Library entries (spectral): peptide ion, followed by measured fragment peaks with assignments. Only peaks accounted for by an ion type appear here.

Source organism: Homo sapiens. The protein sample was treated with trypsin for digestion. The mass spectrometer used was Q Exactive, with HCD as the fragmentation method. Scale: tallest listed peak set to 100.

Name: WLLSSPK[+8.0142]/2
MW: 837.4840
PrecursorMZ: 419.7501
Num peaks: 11
137.117 26 y1-H2O
155.127 20 y1
159.092 100 Imm-W
234.169 14 y2-H2O
252.180 81 y2
272.177 52 a2
321.201 9 y3-H2O
339.210 23 y3
426.244 32 y4
539.330 69 y5
652.412 58 y6
Confidence: secure

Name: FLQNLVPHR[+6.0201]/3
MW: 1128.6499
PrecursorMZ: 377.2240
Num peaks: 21
101.071 10 Imm-Q
110.072 11 Imm-H
120.081 63 Imm-F
181.140 32 y1
208.129 6 y3(2+)
228.134 4 internal-NL
233.164 22 a2
235.119 11 internal-PH
242.150 4 internal-LQ
243.110 9 internal-QN
261.161 7 b2
301.171 6 y2-NH3
356.193 10 internal-LQN
389.218 8 b3
398.229 5 y3-NH3
415.251 100 y3
426.747 5 y7-NH3(2+)
503.262 12 b4
514.315 5 y4
616.338 7 b5
741.444 9 y6
Confidence: secure

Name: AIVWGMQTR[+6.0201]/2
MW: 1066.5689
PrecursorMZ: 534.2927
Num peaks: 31
101.072 3 Imm-Q
104.053 1 Imm-M
157.134 80 a2
159.092 22 Imm-W
164.113 2 y1-NH3
181.139 9 y1
185.129 76 b2
185.164 5 internal-IV-CO
213.160 2 internal-IV
230.114 4 internal-QT
244.109 3 internal-WG
258.160 13 internal-VW-CO
265.161 2 y2-NH3
282.187 4 y2
284.197 12 b3
286.155 11 internal-VW
317.129 1 internal-GMQ
343.178 3 internal-VWG
384.185 12 y6-NH3(2+)
392.699 5 y6(2+)
410.246 6 y3
470.277 2 b4
503.208 1 internal-WGMQ
541.286 9 y4
581.281 2 y5-NH3
598.308 96 y5
766.371 2 y6-H2O
767.359 4 y6-NH3
784.388 100 y6
866.425 1 y7-NH3
883.457 48 y7
Confidence: secure

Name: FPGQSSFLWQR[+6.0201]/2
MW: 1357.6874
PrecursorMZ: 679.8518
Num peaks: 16
101.071 38 Imm-Q
120.081 100 Imm-F
181.139 33 y1
217.134 31 a2
245.129 12 b2
283.141 31 internal-PGQ
302.150 26 b3
495.279 18 y3
597.807 12 y10-NH3(2+)
606.317 42 y10(2+)
608.359 12 y4
755.426 20 y5
842.455 27 y6
929.489 62 y7
1057.537 15 y8
1114.576 76 y9
Confidence: secure